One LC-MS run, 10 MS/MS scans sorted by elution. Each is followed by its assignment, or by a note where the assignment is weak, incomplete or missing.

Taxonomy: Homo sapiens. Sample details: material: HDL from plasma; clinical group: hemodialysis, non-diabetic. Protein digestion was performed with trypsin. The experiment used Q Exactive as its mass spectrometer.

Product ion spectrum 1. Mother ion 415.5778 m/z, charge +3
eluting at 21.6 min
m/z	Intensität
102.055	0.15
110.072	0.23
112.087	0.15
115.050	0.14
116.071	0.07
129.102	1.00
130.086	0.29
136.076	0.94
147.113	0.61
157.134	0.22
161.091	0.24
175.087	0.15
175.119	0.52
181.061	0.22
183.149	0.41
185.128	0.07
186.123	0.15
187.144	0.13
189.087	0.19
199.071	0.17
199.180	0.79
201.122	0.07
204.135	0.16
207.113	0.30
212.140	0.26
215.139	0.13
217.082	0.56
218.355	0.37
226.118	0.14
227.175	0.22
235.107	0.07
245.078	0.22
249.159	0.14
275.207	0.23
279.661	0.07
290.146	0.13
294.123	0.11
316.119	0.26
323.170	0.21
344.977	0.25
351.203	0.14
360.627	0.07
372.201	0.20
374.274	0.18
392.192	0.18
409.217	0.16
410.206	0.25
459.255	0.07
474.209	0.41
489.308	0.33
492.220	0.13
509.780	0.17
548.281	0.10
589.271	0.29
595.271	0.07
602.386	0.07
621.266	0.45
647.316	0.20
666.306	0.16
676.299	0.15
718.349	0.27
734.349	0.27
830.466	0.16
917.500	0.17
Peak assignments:
  129.10 y1-H2O+
  130.09 y1-NH3+
  147.11 y1+
  199.18 a2+
  227.18 b2+
  275.21 y2+
  374.27 y3+
  459.26 y8++
  489.31 y4+
  509.78 y9++
  602.39 y5+
  830.47 y7+
  917.50 y8+
Leading candidate: ILTSNNIDVKK
Match probability: 0.99
Explained intensity: 28%; Termini: one end was not made by the enzyme; Residues the ladder does not order: none

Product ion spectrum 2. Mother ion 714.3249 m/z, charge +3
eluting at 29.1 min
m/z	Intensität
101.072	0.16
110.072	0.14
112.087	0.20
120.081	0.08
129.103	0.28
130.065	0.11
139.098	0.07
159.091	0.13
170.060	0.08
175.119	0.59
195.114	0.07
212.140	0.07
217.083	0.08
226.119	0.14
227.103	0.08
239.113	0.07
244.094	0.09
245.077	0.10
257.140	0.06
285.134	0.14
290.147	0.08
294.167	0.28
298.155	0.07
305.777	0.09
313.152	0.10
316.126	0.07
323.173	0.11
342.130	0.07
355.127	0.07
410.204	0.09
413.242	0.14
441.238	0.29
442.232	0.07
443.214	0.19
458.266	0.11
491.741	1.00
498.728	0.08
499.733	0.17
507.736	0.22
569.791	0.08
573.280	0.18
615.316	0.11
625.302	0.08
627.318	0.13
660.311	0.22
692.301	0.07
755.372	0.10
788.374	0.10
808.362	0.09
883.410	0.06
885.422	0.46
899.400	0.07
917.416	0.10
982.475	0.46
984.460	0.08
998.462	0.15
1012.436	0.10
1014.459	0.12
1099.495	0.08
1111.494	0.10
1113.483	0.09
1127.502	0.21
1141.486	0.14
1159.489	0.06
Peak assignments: nothing assigned
Leading candidate: unassigned

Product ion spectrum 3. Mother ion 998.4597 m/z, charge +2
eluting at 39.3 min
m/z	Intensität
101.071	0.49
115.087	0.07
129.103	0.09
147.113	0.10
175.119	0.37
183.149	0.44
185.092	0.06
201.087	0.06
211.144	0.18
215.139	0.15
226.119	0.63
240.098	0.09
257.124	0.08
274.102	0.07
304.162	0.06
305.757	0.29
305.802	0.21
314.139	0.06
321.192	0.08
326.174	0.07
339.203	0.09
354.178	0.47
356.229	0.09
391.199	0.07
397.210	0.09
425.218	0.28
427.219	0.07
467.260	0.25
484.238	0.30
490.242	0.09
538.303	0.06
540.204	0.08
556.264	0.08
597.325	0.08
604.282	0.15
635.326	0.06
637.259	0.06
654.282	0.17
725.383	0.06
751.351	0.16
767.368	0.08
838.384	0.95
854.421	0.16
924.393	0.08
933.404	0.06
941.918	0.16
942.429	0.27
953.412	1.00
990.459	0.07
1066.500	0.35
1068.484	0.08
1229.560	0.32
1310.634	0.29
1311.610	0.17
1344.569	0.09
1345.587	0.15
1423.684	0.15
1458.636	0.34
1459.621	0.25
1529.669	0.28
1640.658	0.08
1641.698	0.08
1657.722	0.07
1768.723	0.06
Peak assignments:
  101.07 imm(Q)
  175.12 y1+
  183.15 a2+
  211.14 b2+
  226.12 int PQ
  257.12 int QQ
  304.16 y2+
  321.19 b3-H2O+
  339.20 b3+
  354.18 int PQQ
  467.26 b4+
  490.24 y3+
  538.30 b5+
  604.28 y4+
  654.28 int PQQAND
  751.35 y5+
  767.37 b7+
  838.38 y6+
  933.40 y15-NH3++
  941.92 y15++
  953.41 y7+
  1066.50 y8+
  1229.56 y9+
  1344.57 y10+
  1458.64 y11+
  1529.67 y12+
  1657.72 y13+
Leading candidate: LPQQANDYLN[Deamidated]SFNWER
Match probability: 0.99
Explained intensity: 62%; Residues the ladder does not order: none

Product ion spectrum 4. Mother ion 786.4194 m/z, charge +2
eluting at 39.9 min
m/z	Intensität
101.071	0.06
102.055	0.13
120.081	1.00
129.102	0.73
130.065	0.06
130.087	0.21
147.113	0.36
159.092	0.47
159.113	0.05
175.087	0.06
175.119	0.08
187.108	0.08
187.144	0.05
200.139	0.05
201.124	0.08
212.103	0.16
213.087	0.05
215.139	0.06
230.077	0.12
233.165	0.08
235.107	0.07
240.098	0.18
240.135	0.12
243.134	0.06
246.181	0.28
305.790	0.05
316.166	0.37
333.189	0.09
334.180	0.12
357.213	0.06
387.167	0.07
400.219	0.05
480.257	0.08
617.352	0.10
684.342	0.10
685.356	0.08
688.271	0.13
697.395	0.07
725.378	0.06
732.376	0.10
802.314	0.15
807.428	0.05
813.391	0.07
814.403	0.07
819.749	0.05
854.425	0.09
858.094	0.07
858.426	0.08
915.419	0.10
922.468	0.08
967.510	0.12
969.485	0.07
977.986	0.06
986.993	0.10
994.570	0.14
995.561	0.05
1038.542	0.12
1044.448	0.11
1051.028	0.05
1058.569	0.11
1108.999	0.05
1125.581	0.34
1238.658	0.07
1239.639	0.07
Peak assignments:
  102.06 imm(E)
  120.08 imm(F)
  129.10 y1-H2O+
  130.09 y1-NH3+
  147.11 y1+
  159.11 a2+
  187.11 b2+
  316.17 b3-H2O+
  334.18 b3+
  725.38 y5+
  854.43 y6+
  967.51 y7+
  1038.54 y8+
  1125.58 y9+
  1238.66 y10+
Leading candidate: VSFLSALEEYTK[Carbamidomethyl]K
Match probability: 0.40
Not ruled out: VSFLSALEE[Carbamidomethyl]YTKK - 0.30

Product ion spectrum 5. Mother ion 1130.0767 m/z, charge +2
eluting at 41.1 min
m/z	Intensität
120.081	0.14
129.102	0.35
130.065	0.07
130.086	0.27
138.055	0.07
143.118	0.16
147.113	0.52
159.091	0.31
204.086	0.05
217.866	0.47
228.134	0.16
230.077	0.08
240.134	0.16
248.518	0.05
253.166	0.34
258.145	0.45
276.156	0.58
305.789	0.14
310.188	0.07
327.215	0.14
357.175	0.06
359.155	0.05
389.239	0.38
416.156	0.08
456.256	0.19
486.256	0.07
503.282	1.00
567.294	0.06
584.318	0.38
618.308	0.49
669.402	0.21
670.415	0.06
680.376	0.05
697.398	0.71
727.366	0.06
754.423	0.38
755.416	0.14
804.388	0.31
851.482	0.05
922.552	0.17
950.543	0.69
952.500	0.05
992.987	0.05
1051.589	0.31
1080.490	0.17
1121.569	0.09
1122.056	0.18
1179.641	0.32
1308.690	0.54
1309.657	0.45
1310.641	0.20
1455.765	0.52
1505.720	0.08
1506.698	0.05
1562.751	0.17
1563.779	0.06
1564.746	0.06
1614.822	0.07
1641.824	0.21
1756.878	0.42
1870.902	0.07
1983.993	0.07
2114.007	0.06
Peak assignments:
  120.08 imm(F)
  129.10 y1-H2O+
  130.09 y1-NH3+
  143.12 a1+
  147.11 y1+
  159.09 imm(W)
  228.13 int NL
  230.08 int DN
  258.15 y2-H2O+
  276.16 y2+
  310.19 b2-NH3+
  327.22 b2+
  357.18 int NLE
  359.16 int TQE
  389.24 y3+
  416.16 int WDN
  456.26 b3+
  486.26 y4-NH3+
  503.28 y4+
  567.29 b4-NH3+
  584.32 b4+
  618.31 y5+
  669.40 a5+
  680.38 b5-NH3+
  697.40 b5+
  754.42 b6+
  804.39 y6+
  851.48 b7+
  922.55 a8+
  950.54 b8+
  1051.59 b9+
  1080.49 y8+
  1121.57 precursor-NH3++
  1179.64 b10+
  1308.69 b11+
  1455.77 b12+
  1505.72 y12+
  1562.75 y13+
  1641.82 b13+
  1756.88 b14+
  1870.90 b15+
  1983.99 b16+
Leading candidate: [Carbamidomethyl]-LREQLGPVTQEFWDNLEK
Match probability: 0.70

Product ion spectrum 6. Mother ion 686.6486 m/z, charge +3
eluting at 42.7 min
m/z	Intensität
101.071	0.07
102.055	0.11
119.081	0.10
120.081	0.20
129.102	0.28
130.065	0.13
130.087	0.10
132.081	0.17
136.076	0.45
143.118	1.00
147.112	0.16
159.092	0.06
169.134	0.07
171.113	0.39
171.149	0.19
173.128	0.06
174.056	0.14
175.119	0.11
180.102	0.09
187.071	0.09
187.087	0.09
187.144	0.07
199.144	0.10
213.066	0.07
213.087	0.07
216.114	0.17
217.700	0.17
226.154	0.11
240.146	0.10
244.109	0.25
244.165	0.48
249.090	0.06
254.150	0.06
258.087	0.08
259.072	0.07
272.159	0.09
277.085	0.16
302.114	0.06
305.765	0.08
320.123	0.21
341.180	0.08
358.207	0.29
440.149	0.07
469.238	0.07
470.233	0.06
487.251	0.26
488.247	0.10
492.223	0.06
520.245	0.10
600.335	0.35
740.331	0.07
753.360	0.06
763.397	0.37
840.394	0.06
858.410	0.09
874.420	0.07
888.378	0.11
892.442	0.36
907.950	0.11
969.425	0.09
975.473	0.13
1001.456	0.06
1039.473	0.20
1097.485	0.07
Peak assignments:
  102.06 imm(E)
  129.10 y1-H2O+
  130.09 y1-NH3+
  136.08 imm(Y)
  143.12 a2+
  147.11 y1+
  159.09 imm(W)
  171.11 b2+
  187.07 int GE
  226.15 y2-H2O+
  244.17 y2+
  249.09 int M[Oxidation]E-CO
  254.15 b3-H2O+
  272.16 b3+
  277.09 int M[Oxidation]E
  302.11 int TW[Dioxidation]-H2O
  320.12 int TW[Dioxidation]
  341.18 y3-NH3+
  358.21 y3+
  440.15 int M[Oxidation]EY
  469.24 y4-H2O+
  487.25 y4+
  520.25 y8++
  600.34 y5+
  763.40 y6+
  888.38 b8-H2O+
  892.44 y7+
  975.47 y8-CH4SO+
  1001.46 b9-H2O+
  1039.47 y8+
Leading candidate: GITW[Dioxidation]GEETLM[Oxidation]EYLENPK
Match probability: 0.80

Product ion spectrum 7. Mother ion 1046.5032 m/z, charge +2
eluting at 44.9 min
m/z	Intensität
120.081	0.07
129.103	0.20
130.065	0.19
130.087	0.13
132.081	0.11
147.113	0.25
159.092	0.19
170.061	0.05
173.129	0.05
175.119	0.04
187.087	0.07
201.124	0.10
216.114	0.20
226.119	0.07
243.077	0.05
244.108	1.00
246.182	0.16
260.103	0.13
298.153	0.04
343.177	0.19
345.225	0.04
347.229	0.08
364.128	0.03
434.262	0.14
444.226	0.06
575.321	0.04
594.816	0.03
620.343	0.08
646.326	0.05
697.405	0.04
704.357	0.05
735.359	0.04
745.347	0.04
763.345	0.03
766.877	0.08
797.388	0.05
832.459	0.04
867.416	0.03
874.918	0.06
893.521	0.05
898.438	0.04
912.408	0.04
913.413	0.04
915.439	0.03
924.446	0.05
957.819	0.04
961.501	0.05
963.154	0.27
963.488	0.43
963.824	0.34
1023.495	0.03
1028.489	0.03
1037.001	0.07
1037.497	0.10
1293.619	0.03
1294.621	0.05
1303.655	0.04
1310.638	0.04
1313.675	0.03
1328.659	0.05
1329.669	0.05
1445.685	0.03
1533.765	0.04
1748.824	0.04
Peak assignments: nothing assigned
Leading candidate: no reliable match

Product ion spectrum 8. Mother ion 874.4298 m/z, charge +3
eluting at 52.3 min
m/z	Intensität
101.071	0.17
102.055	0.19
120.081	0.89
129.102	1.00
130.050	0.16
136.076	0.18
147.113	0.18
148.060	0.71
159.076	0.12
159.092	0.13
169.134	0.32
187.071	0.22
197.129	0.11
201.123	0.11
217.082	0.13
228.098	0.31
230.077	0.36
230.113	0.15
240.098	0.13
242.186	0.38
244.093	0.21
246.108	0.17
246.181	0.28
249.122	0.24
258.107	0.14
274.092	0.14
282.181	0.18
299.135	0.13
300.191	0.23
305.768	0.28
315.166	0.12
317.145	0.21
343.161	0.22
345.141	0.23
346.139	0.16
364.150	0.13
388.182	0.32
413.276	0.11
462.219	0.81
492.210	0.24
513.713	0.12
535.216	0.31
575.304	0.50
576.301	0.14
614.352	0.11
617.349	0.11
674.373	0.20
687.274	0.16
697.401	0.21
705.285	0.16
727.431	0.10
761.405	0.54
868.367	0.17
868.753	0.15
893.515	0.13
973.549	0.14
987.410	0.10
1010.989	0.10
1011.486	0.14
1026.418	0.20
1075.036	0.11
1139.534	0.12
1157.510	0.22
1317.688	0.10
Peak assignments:
  101.07 imm(Q)
  102.06 imm(E)
  120.08 imm(F)
  130.05 y1-H2O+
  136.08 imm(Y)
  148.06 y1+
  159.08 int TG
  187.07 int GE
  201.12 int LS
  217.08 int TD
  228.10 b2-H2O+
  242.19 int LK
  244.09 int DQ
  246.11 b2+
  249.12 int FT
  282.18 int VLS-H2O
  299.14 b3-H2O+
  300.19 int VLS
  315.17 int KGE
  317.15 b3+
  343.16 int DQV
  345.14 int TDQ
  346.14 int FTD-H2O
  364.15 int FTD
  388.18 b4+
  413.28 int LSVL
  462.22 y4+
  492.21 int FTDQ
  535.22 b5+
  575.30 y5+
  674.37 y6+
  705.29 b7-H2O+
  761.41 y7+
  868.75 precursor-NH3+++
  973.55 y9+
  987.41 b9+
  1026.42 b10-H2O+
  1157.51 b11+
  1317.69 y12+
Leading candidate: [Carbamidomethyl]-STAAM[Oxidation]STYTGIFTDQVLSVLKGEE
Match probability: 0.75

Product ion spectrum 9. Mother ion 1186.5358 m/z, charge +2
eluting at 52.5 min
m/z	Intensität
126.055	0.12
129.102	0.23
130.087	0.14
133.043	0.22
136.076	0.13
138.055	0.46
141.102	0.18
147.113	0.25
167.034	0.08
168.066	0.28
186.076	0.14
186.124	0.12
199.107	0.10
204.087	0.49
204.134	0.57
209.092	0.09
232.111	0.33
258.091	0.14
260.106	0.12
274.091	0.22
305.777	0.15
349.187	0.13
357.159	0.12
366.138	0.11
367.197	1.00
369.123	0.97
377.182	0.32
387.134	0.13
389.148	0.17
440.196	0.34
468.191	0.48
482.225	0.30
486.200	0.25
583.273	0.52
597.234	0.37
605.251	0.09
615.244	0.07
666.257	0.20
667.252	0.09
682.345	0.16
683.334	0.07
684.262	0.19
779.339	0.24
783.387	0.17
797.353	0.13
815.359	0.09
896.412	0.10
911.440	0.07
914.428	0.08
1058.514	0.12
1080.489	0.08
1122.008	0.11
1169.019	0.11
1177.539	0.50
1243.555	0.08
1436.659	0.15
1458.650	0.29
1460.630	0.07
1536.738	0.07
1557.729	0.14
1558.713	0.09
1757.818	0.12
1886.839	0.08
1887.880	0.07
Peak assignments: nothing assigned
Leading candidate: no confident match

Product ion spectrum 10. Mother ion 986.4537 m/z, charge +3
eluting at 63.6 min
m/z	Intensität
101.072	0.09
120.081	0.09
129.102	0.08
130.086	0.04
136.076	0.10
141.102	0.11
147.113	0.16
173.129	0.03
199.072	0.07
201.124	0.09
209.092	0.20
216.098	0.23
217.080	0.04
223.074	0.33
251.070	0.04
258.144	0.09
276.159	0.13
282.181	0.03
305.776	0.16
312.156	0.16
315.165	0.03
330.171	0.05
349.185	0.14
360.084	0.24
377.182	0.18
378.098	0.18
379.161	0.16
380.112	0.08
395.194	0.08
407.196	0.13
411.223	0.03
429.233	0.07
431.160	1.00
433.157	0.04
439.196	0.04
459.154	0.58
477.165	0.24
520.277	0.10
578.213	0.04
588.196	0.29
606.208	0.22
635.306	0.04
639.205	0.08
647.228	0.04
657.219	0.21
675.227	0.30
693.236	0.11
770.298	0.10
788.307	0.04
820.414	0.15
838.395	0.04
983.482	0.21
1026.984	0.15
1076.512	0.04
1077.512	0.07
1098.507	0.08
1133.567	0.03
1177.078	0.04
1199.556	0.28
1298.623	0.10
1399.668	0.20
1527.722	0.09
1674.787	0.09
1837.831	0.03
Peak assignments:
  101.07 imm(Q)
  120.08 imm(F)
  129.10 y1-H2O+
  130.09 y1-NH3+
  136.08 imm(Y)
  147.11 y1+
  173.13 int SL-CO
  199.07 int ES-H2O
  201.12 int SL
  209.09 b2-H2O+
  216.10 int SQ
  217.08 int ES
  223.07 int C[Trioxidation]V-CO
  251.07 int C[Trioxidation]V
  258.14 y2-H2O+
  276.16 y2+
  315.17 int VSQ
  349.19 int YGK
  360.08 b3-H2O+
  377.18 int FQT
  378.10 b3+
  379.16 int SQY
  380.11 int C[Trioxidation]VE
  407.20 y3+
  429.23 int VESL
  439.20 int QYF
  459.15 b4-H2O+
  477.17 b4+
  520.28 y4+
  578.21 a5+
  588.20 b5-H2O+
  606.21 b5+
  635.31 y5+
  675.23 b6-H2O+
  693.24 b6+
  788.31 b7-H2O+
  820.41 y7+
  983.48 y8+
  1026.98 y17++
  1076.51 y18++
  1098.51 y9+
  1199.56 y10+
  1298.62 y11+
  1399.67 y12+
  1527.72 y13+
  1674.79 y14+
  1837.83 y15+
Leading candidate: EPC[Trioxidation]VESLVSQYFQTVTDYGKDLMEK
Match probability: 0.90
Explained intensity: 74%; Residues the ladder does not order: E1-C3, S9-Q10, G19-K20